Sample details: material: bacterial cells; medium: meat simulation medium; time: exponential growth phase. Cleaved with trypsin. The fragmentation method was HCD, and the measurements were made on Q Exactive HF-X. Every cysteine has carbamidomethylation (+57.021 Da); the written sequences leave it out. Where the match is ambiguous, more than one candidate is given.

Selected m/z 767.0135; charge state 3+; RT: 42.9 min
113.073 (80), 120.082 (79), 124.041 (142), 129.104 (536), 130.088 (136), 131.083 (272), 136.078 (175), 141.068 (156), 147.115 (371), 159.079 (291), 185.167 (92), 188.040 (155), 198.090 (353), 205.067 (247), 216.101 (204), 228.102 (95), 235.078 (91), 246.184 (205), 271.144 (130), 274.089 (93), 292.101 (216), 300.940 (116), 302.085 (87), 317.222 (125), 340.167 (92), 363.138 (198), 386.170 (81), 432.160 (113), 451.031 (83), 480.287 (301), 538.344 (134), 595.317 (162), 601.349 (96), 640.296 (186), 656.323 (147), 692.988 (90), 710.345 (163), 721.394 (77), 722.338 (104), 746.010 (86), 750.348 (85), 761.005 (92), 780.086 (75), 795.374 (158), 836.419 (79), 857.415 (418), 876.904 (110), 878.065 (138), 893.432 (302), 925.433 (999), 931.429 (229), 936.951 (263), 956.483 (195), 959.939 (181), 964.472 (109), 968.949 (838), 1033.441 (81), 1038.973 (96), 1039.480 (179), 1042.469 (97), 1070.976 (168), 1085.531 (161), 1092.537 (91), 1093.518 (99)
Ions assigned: {"925.433": "y15(2+)", "968.949": "y16(2+)", "129.104": "y1-18", "857.415": "y7", "147.115": "y1", "198.090": "b3-18", "893.432": "y15-64(2+)", "480.287": "y4", "159.079": "b2", "131.083": "a2", "936.951": "y16-64(2+)", "205.067": "internal-GM[Oxidation]", "292.101": "internal-SGM[Oxidation]", "246.184": "y2", "216.101": "b3", "363.138": "b4", "956.483": "y8", "959.939": "y16-18(2+)", "1039.480": "y18-64(2+) iso1", "136.078": "Imm-Y", "1070.976": "y18(2+)", "710.345": "y6", "595.317": "y5", "1085.531": "y9", "795.374": "y13(2+)", "141.068": "b2-18", "656.323": "y11-17(2+)", "130.088": "y1-17", "317.222": "y3", "432.160": "b5-18", "876.904": "y14(2+)", "1042.469": "y17(2+)", "1038.973": "y18-64(2+)", "274.089": "internal-SGM[Oxidation]-18", "761.005": "parent-18(3+)", "235.078": "internal-M[Oxidation]S", "386.170": "b5-64", "120.082": "Imm-F"}
Peptide call: ASGM[Oxidation]SPYM[Oxidation]NDKEVFDDYAVK
Confidence in the match: 0.99
Modified residues: oxidation on M4 and oxidation on M8
Theoretical neutral mass: 2297.9821 Da
Bond coverage: 15 of 19
Source protein: Tyrosine decarboxylase (tdc, A0AAW9K3Z8)
Protein's organism: Carnobacterium maltaromaticum
Observed mass: 2298.019 Da
Residues the ladder does not order: A1-S2, M8-K11